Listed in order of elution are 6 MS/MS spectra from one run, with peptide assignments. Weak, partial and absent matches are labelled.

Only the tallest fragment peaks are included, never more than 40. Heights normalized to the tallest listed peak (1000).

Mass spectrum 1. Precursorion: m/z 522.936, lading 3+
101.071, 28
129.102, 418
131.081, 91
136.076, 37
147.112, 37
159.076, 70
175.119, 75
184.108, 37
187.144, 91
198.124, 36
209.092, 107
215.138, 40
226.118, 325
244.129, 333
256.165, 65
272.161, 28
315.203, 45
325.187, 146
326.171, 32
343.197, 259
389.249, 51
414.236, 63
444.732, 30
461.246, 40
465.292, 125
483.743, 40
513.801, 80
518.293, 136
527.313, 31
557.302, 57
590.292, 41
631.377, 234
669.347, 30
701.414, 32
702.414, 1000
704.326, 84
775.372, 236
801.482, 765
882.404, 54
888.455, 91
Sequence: TLVIGAEPHTDEQR as its M+1 isotope
Confidence: 0.30
Fragment matches: 187.144 = a2, 175.119 = y1, 882.404 = y7, 215.138 = b2, 101.071 = Q immonium

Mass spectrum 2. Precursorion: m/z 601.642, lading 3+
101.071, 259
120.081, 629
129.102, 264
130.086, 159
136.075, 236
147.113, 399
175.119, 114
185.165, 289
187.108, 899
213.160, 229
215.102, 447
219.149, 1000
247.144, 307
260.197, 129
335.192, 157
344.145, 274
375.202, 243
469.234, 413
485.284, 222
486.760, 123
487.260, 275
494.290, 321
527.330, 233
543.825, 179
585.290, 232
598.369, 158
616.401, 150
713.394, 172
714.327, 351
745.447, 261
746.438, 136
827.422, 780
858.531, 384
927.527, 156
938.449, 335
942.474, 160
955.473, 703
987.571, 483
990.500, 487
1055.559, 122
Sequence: METNNLTAPIAVEKDR as its M+1 isotope
Confidence: 0.45
Also possible: FVQRVESLC[Carbamidomethyl]REHGGK as its M+1 isotope 0.05
The fragments do not clearly separate these candidates.
Fragment matches (best match): 827.422 = y15-NH3²⁺, 927.527 = y8, 175.119 = y1

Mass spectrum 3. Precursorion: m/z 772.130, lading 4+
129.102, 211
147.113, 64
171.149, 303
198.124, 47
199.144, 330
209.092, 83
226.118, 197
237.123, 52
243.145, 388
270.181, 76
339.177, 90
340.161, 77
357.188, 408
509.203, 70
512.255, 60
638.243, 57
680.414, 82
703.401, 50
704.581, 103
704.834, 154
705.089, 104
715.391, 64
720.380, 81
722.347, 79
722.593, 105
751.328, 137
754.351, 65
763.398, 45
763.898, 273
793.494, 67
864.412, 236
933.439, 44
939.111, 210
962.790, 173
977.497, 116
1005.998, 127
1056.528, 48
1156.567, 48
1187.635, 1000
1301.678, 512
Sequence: VVAPDGSFAETPASKDSYETTDLGEKIEK as its M+1 isotope
Confidence: 0.90
Order taken from the database: P4-F8, A9-E10, P12-L23, G24-E28
Fragment matches: 199.144 = b2, 171.149 = a2, 129.102 = y1-H2O, 939.111 = y26³⁺, 962.790 = y27³⁺, 704.834 = y26⁴⁺ iso1, 1005.998 = y18²⁺, 722.593 = y27⁴⁺ iso1, 705.089 = y26⁴⁺ iso2, 704.581 = y26⁴⁺, 722.347 = y27⁴⁺, 270.181 = b3, 147.113 = y1, 703.401 = y6, 1056.528 = y19²⁺, 1156.567 = y21²⁺

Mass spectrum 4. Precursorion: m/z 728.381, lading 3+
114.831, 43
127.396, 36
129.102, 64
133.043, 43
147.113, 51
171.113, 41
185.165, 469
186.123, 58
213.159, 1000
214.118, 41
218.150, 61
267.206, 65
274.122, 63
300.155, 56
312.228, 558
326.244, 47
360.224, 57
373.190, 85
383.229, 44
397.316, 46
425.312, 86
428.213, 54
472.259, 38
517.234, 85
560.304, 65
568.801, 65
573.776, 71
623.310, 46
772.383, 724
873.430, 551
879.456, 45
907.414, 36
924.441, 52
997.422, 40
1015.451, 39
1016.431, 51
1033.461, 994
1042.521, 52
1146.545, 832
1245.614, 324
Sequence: IDLYANRAEELQHQVLNR as its M+1 isotope
Confidence: 0.20
Also possible: IDLYAN[Deamidated]RAEELQHQVLNR 0.10; IDLYANRAEELQHQVLN[Deamidated]R 0.05
A deamidated peptide is hard to tell from a heavier isotope of the unmodified one.
Fragment matches (best match): 560.304 = y9-NH3²⁺, 568.801 = y9²⁺

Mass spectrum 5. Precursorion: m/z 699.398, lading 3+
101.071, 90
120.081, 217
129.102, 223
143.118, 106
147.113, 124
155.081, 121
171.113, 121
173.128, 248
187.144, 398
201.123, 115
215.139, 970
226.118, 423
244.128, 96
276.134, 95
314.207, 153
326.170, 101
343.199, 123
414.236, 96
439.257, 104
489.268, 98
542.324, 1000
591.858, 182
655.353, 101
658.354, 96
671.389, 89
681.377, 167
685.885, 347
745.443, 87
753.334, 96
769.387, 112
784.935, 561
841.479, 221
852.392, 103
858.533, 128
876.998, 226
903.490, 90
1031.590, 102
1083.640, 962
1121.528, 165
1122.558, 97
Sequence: ATAVALPTPEIKEGTAIISGR as its M+1 isotope
Confidence: 0.90
Order taken from the database: A1-A3, P7-T8, P9-I11, E13-R21
Fragment matches: 784.935 = y15²⁺, 226.118 = b3-H2O, 685.885 = y13²⁺, 876.998 = y17²⁺, 841.479 = y16²⁺, 681.377 = b14-NH3²⁺, 314.207 = int. IIS, 343.199 = b4, 155.081 = b2-H2O, 1031.590 = y10, 244.128 = b3, 414.236 = b5, 903.490 = y9

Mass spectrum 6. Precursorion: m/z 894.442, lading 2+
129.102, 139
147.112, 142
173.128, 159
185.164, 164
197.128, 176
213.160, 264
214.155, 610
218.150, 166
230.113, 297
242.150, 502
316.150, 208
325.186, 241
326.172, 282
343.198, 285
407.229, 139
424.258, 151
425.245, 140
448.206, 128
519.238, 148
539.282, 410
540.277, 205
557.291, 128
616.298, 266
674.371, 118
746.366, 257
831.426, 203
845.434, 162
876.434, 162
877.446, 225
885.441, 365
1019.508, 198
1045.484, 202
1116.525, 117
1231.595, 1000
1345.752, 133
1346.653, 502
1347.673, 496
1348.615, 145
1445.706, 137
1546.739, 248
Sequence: QLTVDPAW[Dioxidation]VNLADDAK
Confidence: 0.85
Order taken from the database: Q1-L2, V4-D5, P6-W8, N10-L11
Fragment matches: 1231.595 = y11, 214.155 = a2, 242.150 = b2, 539.282 = b5-H2O, 885.441 = precursor-H2O²⁺, 343.198 = b3, 326.172 = b3-NH3, 616.298 = y11²⁺, 746.366 = y7, 1546.739 = y14, 325.186 = b3-H2O, 316.150 = y3-NH3, 1045.484 = y9-H2O, 218.150 = y2, 845.434 = y8, 424.258 = b4-H2O, 519.238 = y5, 147.112 = y1, 425.245 = b4-NH3, 129.102 = y1-H2O, 1445.706 = y13, 557.291 = b5, 448.206 = y4, 1116.525 = y10-H2O

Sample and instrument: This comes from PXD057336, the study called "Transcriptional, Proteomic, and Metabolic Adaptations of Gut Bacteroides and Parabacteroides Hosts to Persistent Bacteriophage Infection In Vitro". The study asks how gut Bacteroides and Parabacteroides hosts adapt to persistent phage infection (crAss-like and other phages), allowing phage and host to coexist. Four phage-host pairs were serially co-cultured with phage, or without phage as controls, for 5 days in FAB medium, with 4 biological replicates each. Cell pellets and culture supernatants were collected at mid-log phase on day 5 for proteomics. Peptides were produced with trypsin as the protease. Mass spectrometer Orbitrap Exploris 480, fragmentation HCD.